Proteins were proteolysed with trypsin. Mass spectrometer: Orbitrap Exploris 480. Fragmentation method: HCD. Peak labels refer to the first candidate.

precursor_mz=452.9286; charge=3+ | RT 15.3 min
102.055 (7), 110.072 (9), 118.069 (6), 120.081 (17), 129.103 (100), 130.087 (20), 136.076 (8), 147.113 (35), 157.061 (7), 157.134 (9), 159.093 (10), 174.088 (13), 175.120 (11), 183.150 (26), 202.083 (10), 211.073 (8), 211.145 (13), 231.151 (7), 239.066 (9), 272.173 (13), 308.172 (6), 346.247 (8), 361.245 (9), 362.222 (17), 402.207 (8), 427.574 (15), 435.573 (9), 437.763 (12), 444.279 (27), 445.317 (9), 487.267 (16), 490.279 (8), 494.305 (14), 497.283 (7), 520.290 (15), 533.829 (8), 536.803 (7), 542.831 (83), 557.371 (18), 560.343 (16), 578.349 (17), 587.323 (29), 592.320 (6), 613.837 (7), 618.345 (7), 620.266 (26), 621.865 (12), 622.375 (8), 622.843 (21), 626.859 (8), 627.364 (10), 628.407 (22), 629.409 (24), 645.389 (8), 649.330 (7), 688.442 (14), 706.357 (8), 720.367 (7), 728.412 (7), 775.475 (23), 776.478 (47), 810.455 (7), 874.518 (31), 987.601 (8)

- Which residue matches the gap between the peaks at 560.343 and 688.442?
  Observed 128.099, residue mass 128.095, matched to lysine (K).

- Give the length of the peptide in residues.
  The peptide is 12 residues long.

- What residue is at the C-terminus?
  Lysine (K)

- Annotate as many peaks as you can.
  129.103 [y1-H2O], 542.831 [y9(2+)], 147.113 [y1], 874.518 [y7], 130.087 [y1-NH3], 578.349 [y10(2+)], 362.222 [y9(3+)], 560.343 [y5], 494.305 [y8(2+)], 688.442 [y6], 174.088 [a2], 621.865 [y11(2+)], 437.763 [y7(2+)], 159.093 [imm W], 202.083 [b2], 445.317 [y4], 346.247 [y3], 987.601 [y8], 533.829 [y9-H2O(2+)]

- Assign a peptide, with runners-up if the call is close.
  NSAPIWKDVAKK
Reliability: almost certain, 99%
Probable second peptide in the scan: KFAPVTIK, 2+, precursor 452.29. Ions: 361.245 [y3], 557.371 [y5], 628.407 [y6], 775.475 [y7]